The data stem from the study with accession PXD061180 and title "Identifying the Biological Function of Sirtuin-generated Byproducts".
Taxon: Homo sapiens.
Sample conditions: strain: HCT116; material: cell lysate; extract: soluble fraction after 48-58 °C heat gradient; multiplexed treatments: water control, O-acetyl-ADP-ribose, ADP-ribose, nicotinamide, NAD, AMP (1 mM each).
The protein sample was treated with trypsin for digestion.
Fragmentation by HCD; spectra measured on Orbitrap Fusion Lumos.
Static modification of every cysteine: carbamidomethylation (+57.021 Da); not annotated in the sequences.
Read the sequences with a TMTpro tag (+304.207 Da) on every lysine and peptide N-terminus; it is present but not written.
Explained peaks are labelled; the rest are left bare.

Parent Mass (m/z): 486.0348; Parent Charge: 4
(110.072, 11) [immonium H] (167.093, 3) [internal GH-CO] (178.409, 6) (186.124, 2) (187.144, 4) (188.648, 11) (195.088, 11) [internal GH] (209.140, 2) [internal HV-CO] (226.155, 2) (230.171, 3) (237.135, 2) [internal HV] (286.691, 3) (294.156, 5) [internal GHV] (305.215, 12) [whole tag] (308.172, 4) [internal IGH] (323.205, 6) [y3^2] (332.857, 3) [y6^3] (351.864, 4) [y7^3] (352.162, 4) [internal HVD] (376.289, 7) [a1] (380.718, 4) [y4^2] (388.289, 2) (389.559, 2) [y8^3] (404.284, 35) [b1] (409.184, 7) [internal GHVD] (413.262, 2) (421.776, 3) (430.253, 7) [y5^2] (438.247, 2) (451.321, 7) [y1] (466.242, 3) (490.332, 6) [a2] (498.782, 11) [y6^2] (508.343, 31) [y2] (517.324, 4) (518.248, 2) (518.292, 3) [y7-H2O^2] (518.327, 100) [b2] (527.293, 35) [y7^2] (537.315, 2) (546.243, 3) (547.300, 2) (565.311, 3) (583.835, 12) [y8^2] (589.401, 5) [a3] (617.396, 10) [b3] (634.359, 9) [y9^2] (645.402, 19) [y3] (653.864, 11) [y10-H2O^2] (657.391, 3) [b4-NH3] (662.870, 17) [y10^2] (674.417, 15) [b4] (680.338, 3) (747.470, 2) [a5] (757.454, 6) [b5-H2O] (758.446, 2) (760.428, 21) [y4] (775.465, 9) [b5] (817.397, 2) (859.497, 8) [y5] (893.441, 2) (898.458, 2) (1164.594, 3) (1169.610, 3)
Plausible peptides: {"VNVGTIGHVDHGK": "confident, 99%"}
Modifications: only the fixed ones | Chemical formula: C73[13C]14H143N21[15N]4O24 | Calculated mass: 1940.1089 Da | Mass error: +0.6 ppm | Bonds covered: 12 of 12 | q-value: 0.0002 | Measured neutral mass: 1940.110 Da